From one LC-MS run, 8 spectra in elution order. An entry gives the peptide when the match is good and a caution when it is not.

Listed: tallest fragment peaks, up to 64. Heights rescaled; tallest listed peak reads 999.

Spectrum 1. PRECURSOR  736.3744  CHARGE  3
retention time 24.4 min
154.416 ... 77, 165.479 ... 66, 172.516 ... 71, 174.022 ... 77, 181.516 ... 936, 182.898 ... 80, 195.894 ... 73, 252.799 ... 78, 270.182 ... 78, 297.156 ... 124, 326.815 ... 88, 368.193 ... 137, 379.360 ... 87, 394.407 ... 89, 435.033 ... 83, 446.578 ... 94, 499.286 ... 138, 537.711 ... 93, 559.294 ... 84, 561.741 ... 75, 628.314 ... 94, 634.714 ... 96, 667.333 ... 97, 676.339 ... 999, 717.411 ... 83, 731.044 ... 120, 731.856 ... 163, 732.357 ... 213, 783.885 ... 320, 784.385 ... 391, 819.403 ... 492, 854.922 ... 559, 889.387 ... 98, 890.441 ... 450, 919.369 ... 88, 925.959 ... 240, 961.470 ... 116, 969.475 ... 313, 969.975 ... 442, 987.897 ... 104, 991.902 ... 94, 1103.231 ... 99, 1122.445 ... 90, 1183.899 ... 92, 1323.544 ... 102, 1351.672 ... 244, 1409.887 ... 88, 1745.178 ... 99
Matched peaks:
1351.67 y15
676.34 y15++
783.89 y17++
819.40 y18++
854.92 y19++
890.44 y20++
925.96 y21++
969.48 y22++
270.18 b3
499.29 b6
667.33 y15-H2O++
731.86 y16-NH3++
732.36 y16-NH3++ M+1
784.39 y17++ M+1
969.98 y22++ M+1
Interpretation: GVLSAAAASQPGPHSGTGSVAATGR
Posterior probability: 90%

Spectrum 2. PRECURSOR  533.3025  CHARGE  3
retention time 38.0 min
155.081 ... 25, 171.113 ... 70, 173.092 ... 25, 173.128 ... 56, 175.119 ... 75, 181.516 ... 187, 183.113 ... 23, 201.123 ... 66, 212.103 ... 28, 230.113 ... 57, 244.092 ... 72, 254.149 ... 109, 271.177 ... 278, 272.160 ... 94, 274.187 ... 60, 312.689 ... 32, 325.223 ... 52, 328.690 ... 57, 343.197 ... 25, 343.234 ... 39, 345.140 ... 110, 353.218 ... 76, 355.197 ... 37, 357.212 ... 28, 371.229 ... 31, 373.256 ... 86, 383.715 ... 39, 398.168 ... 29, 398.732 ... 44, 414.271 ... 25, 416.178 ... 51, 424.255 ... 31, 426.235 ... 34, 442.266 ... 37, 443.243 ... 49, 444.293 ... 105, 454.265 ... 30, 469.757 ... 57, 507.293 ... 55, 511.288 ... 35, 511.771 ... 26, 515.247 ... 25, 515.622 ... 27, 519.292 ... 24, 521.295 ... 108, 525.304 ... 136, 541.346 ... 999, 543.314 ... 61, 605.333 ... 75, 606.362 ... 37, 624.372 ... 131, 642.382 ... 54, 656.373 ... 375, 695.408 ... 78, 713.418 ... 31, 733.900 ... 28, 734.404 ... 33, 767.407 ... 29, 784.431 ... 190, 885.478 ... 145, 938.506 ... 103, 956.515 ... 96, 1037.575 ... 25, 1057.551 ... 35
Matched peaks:
175.12 y1
274.19 y2
373.26 y3
444.29 y4
541.35 y5
271.18 y5++
656.37 y6
328.69 y6++
784.43 y7
885.48 y8
443.24 y8++
956.52 y9
171.11 b2
272.16 b3
371.23 b4
442.27 b5
543.31 b6
642.38 b7
713.42 b8
1057.55 b11
767.41 y7-NH3
383.72 y7-H2O++
938.51 y9-H2O
469.76 y9-H2O++
1037.58 y10-H2O
519.29 y10-H2O++
605.33 y12-H2O++
733.90 y15-H2O++
254.15 b3-H2O
353.22 b4-H2O
424.26 b5-H2O
525.30 b6-H2O
624.37 b7-H2O
695.41 b8-H2O
343.23 a4
414.27 a5
155.08 AT-H2O internal
173.09 AT internal
173.13 TV-CO internal
183.11 TV-H2O internal
201.12 TV internal
212.10 TQ-H2O internal
230.11 TQ internal
244.09 QD internal
343.20 ATVA internal
345.14 TQD internal
416.18 ATQD internal
734.40 y15-H2O++ M+1
Interpretation: LGTVATVATQDPAVVR
Posterior probability: 99%

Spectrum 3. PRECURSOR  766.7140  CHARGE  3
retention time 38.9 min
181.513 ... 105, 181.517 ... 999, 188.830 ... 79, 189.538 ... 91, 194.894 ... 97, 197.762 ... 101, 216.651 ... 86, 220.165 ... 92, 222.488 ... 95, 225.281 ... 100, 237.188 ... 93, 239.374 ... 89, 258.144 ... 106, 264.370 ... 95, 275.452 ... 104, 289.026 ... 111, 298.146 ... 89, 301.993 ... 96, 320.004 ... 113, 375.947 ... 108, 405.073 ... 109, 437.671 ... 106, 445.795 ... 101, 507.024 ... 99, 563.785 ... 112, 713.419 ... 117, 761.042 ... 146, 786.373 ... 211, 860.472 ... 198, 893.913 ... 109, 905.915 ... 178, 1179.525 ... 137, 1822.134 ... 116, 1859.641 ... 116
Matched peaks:
860.47 y8
786.37 b7
1179.53 b10
905.92 b16++
258.14 y2-H2O
713.42 y7-H2O
761.04 precursor-NH3+++
Interpretation: TREGNDLYTEMKESGVIVEK
Posterior probability: 60%

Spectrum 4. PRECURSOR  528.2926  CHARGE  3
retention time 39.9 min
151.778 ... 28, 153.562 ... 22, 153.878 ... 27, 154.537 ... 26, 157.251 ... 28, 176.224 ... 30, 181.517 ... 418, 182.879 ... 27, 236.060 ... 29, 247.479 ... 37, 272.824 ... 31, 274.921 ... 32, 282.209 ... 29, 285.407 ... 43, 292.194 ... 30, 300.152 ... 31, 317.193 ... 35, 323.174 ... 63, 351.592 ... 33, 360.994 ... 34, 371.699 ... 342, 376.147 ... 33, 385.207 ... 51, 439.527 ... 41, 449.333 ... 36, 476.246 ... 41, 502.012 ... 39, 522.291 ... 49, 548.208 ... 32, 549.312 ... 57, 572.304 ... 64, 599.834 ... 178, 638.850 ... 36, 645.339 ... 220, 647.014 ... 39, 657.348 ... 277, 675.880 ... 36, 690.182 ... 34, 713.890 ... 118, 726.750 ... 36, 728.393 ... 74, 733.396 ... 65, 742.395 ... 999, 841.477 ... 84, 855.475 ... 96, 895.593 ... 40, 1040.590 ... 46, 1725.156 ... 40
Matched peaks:
645.34 y5
323.17 y5++
742.40 y6
371.70 y6++
855.48 y7
1040.59 y9
549.31 y10++
599.83 y11++
657.35 y12++
713.89 y13++
385.21 b4
728.39 b8
841.48 b9
733.40 y14-H2O++
522.29 precursor-H2O+++
Interpretation: VGIDTGGKIPPEIMR
Posterior probability: 99%

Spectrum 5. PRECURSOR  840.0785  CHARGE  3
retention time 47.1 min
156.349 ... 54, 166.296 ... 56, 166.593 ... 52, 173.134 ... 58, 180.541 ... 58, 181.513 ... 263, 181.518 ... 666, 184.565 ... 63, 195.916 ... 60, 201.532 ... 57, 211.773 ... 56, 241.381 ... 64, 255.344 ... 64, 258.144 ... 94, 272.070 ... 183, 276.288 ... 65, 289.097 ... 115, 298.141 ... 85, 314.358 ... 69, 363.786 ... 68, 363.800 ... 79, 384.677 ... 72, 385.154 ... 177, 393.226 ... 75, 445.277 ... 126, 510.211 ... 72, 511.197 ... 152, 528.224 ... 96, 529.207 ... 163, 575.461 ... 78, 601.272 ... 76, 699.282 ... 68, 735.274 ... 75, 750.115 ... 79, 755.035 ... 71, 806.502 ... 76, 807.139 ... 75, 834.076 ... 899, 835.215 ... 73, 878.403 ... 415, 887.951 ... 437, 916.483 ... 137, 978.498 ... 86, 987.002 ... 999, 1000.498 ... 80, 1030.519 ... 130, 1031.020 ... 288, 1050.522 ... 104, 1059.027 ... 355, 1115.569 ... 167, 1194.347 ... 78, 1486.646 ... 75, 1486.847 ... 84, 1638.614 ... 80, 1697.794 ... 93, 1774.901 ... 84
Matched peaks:
445.28 y4
916.48 y8
1774.90 y16
887.95 y16++
987.00 y18++
1030.52 y19++
1059.03 y20++
1115.57 y21++
289.10 b2
258.14 y2-NH3
978.50 y18-NH3++
1050.52 y20-NH3++
272.07 b2-NH3
385.15 b3-NH3
528.22 b5-H2O
529.21 b5-NH3
1486.65 b14-NH3
834.08 precursor-H2O+++
298.14 PAE internal
1031.02 y19++ M+1
Interpretation: QC[+57.0215]LGSPTPAEYEAVVAERDGLQK
Posterior probability: 90%

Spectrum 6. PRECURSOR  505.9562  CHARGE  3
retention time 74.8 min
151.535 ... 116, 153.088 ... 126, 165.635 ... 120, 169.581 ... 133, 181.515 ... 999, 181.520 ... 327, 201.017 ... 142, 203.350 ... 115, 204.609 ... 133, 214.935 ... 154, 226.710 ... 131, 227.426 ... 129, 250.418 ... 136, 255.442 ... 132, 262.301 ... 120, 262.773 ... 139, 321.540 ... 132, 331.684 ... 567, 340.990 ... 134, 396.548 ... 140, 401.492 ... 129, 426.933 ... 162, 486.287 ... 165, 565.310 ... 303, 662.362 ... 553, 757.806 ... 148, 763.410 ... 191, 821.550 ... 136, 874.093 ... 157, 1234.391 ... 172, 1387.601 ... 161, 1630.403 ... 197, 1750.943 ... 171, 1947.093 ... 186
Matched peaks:
565.31 y5
662.36 y6
331.68 y6++
763.41 y7
486.29 y9-H2O++
Interpretation: GADALVLLTPGFSVR
Posterior probability: 60%

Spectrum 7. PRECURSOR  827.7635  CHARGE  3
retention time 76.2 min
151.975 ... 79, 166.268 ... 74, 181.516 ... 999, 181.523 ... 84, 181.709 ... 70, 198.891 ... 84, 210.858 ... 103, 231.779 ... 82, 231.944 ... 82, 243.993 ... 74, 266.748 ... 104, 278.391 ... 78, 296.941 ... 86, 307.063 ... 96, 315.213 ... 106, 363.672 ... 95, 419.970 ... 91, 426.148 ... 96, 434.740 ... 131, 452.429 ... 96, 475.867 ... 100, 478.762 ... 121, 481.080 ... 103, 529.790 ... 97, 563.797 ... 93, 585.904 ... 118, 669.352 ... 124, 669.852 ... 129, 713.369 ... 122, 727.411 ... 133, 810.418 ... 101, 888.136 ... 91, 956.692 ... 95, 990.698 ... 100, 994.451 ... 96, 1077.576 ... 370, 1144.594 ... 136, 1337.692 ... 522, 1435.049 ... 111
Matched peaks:
810.42 y6
1077.58 y9
1337.69 y11
669.35 y11++
727.41 b7
478.76 b10++
1144.59 b12
563.80 b12-H2O++
669.85 y11++ M+1
Interpretation: RSDGVLVSAATSPYPAVLYDMIR
Posterior probability: 60%

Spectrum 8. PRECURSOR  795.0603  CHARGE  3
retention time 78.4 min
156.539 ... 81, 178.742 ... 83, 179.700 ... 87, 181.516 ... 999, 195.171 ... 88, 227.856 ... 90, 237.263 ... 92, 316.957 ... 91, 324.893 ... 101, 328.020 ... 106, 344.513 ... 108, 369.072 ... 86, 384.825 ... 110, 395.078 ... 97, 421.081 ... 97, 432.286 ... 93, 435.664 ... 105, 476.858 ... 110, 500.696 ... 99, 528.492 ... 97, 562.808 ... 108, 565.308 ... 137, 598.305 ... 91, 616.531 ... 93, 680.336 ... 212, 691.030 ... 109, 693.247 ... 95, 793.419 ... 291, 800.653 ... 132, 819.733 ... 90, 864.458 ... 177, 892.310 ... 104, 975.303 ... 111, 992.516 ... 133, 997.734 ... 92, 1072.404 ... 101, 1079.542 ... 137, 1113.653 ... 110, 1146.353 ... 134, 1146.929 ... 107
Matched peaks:
565.31 y5
680.34 y6
793.42 y7
864.46 y8
992.52 y9
1079.54 y10
Interpretation: GKNDLVGLNMDFSQAIDFATAR
Posterior probability: 90%

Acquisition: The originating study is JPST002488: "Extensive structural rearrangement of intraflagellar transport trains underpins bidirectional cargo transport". Organism: Chlamydomonas reinhardtii. The sample: strain: CC-4422 (dhc1b-3, mt+); genotype: dhc1b-3 temperature-sensitive dynein-2 heavy chain mutant; material: cilia; treatment: 34 °C for 10 hours, in situ DSSO cross-linking; medium: Tris-acetate-phosphate (TAP); extract: DSSO cross-linked peptides, size exclusion chromatography fraction; fraction: SEC C4. Proteins were cut into peptides with trypsin. Instrument for these spectra: Orbitrap Eclipse.